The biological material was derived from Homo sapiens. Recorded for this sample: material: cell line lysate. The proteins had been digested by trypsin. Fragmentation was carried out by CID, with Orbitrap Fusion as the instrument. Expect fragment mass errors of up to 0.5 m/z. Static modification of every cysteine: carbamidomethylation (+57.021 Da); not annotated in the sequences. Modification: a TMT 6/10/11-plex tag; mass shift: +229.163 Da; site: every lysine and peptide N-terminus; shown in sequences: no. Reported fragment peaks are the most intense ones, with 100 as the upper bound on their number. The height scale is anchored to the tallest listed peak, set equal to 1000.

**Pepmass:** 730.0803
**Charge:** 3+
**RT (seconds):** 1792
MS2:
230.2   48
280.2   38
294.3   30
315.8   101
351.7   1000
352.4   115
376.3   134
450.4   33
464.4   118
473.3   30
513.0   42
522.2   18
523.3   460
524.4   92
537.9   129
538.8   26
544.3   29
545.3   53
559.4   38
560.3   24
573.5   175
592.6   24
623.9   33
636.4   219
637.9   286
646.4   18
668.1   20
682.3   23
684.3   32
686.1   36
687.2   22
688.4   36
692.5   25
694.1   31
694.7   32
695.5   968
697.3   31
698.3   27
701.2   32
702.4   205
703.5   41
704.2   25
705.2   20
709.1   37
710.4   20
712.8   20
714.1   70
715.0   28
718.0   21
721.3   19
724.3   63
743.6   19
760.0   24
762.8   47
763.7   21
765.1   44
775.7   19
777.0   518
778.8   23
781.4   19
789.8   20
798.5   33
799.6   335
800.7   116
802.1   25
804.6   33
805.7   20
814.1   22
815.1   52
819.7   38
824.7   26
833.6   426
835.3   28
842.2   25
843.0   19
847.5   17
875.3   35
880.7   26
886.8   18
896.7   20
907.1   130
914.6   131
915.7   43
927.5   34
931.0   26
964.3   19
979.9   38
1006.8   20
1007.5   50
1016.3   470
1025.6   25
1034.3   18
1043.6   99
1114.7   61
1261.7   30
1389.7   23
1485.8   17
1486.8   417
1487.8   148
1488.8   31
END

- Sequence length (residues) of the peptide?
  Peptide length = 12 residues.

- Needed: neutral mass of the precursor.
  With 1.00728 as the proton mass, (m/z − 1.00728) × 3 = 2187.219 Da.

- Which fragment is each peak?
  - 376.3: y1
- 523.3: y2
- 636.4: y3
- 914.6: y5
- 1043.6: y6
- 1114.7: y7
- 1261.7: y8
- 1486.8: y10
- 294.3: b1++
- 702.4: b2
- 351.7: b2++
- 464.4: b4++
- 537.9: b5++
- 573.5: b6++
- 637.9: b7++
- 777.0: b9++
- 833.6: b10++
- 907.1: b11++
- 1025.6: y6-H2O
- 559.4: a1
- 695.5: y9++ or b8++
- 799.6: y4 or b3
- 524.4: y2 iso1
- 703.5: b2 iso1
- 915.7: y5 iso1
- 1487.8: y10 iso1

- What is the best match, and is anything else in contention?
    KDPQFAEDYIFK - 99%

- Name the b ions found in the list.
  b1, b2, b4, b5, b6, b7, b9, b10 and b11.

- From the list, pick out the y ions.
  y1, y2, y3, y5, y6, y7, y8 and y10.